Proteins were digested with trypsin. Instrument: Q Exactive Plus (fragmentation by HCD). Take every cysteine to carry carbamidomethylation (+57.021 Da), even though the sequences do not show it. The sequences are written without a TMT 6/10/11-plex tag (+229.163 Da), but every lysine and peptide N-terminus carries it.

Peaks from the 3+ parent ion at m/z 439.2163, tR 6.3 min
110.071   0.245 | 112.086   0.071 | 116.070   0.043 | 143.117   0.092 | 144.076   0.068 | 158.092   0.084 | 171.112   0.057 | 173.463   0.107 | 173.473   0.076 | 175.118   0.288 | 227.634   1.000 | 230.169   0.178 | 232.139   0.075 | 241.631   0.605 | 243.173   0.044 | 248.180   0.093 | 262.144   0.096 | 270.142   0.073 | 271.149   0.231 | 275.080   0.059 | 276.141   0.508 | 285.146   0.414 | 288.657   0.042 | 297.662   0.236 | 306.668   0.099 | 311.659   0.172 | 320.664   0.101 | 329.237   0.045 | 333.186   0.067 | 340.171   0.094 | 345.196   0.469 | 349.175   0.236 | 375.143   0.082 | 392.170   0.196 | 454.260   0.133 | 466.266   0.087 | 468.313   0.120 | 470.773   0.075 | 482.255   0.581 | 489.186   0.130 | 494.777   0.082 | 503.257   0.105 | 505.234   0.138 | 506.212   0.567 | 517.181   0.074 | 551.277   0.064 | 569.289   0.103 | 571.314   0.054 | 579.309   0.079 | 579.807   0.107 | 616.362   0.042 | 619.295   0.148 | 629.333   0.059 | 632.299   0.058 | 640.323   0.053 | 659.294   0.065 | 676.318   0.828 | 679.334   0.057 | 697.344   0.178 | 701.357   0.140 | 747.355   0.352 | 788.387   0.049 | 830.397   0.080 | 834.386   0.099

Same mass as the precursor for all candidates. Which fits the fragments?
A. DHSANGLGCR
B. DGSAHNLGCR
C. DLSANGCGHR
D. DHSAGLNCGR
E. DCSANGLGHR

D, which is DHSAGLNCGR. Matched b and y ions per candidate: 12 for A, 6 for B, 3 for C, 17 for D and 3 for E.

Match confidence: 0.99
Assignments: 175.12: y1, 232.14: y2, 392.17: y3, 506.21: y4, 619.30: y5, 676.32: y6, 747.36: y7, 834.39: y8, 345.20: b1, 482.26: b2, 241.63: b2^2+, 569.29: b3, 285.15: b3^2+, 640.32: b4, 320.66: b4^2+, 697.34: b5, 349.18: b5^2+, 158.09: y1-NH3, 375.14: y3-NH3, 489.19: y4-NH3, 659.29: y6-NH3, 551.28: b3-H2O, 276.14: b3-H2O^2+, 311.66: b4-H2O^2+, 679.33: b5-H2O, 340.17: b5-H2O^2+, 454.26: a2, 143.12: int(GL-CO), 171.11: int(GL), 275.08: int(NC), 110.07: H immonium, 112.09: R-NH3 immonium, 230.17: intact tag